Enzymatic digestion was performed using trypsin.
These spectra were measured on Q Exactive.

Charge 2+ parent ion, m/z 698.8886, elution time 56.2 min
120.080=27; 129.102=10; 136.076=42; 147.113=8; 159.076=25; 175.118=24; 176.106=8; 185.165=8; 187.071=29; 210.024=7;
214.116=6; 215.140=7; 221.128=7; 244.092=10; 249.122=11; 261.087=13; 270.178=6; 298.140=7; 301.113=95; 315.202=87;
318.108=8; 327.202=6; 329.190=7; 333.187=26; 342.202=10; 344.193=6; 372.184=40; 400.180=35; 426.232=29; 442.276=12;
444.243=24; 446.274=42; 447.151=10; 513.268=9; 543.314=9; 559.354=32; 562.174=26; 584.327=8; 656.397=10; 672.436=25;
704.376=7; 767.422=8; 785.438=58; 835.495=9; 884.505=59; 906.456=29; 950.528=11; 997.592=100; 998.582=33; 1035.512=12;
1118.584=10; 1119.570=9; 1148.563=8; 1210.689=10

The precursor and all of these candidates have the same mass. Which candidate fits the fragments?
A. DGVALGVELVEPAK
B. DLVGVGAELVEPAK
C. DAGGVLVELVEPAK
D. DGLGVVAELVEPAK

The answer is C, DAGGVLVELVEPAK. Matched b and y ions: 8 for A, 6 for B, 14 for C and 6 for D.

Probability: 0.99
Assigned peaks: 129.102: y1-H2O; 147.113: y1; 159.076: a2; 187.071: b2; 214.116: internal GGV; 244.092: b3; 298.140: internal EPA; 301.113: b4; 315.202: y3; 327.202: internal GGVL; 342.202: internal LVE; 372.184: a5; 400.180: b5; 426.232: y4-H2O; 444.243: y4; 513.268: b6; 543.314: y5; 656.397: y6; 767.422: y7-H2O; 785.438: y7; 884.505: y8; 997.592: y9; 1210.689: y12